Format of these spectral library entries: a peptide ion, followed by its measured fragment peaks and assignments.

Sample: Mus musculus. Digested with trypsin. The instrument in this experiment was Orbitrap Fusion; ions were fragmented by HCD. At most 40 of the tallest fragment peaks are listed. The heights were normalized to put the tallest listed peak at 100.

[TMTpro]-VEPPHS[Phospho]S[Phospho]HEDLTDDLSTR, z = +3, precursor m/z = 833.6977
175.118 12 y1
217.082 10
230.170 12
245.076 24
305.214 12 tag ion
404.283 13 b1
434.258 10
451.320 48
476.283 28 y4
533.325 60 b2
538.352 100
591.308 18 y5
605.353 19
651.436 19
669.875 18
692.334 9
762.374 26
766.463 13
767.670 13
768.046 9
768.378 93
768.907 22
769.395 16
774.382 23
777.393 13
797.415 10
801.037 31 prec-H3PO4^3
861.934 25
864.489 11 b5
885.903 17
914.428 13
920.466 15 y8
926.467 15
934.887 11 y16-H3PO4^2
990.986 11
1035.496 10 y9
1048.496 10
1164.538 9 y10
1292.557 14
1439.655 13
Probability: 99%